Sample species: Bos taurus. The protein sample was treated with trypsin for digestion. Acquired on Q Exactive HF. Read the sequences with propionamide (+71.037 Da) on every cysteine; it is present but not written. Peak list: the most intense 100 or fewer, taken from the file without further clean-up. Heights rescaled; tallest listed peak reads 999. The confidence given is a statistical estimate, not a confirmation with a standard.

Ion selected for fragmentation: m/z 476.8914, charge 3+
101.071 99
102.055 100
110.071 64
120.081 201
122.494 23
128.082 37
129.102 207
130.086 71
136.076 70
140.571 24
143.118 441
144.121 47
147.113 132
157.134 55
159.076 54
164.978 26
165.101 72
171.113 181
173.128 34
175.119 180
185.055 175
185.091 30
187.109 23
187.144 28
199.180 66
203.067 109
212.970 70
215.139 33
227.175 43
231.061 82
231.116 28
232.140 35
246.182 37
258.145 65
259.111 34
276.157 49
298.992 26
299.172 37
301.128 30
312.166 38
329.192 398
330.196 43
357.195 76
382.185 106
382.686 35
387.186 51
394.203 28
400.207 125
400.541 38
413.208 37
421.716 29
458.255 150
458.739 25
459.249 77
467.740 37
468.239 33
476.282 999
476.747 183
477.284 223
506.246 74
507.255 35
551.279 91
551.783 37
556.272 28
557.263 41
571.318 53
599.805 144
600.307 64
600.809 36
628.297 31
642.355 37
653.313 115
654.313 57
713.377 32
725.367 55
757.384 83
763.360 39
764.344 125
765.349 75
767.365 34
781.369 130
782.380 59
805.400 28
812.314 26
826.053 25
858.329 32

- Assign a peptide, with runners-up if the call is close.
  DDPSEKDALQ(deam)PGR
Match probability: 0.98

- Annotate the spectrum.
  102.055 (Imm-E) | 165.101 (y3(2+)) | 175.119 (y1) | 203.067 (a2) | 231.061 (b2) | 232.140 (y2) | 312.166 (y3-17) | 329.192 (y3) | 330.196 (y3 13C) | 400.207 (y11(3+)) | 400.541 (y11(3+) 13C) | 551.279 (y10(2+)) | 551.783 (y10(2+) 13C) | 571.318 (y5) | 599.805 (y11(2+)) | 600.307 (y11(2+) 13C) | 600.809 (y11(2+) 13C2) | 628.297 (internal PSEKDA) | 642.355 (y6) | 757.384 (y7)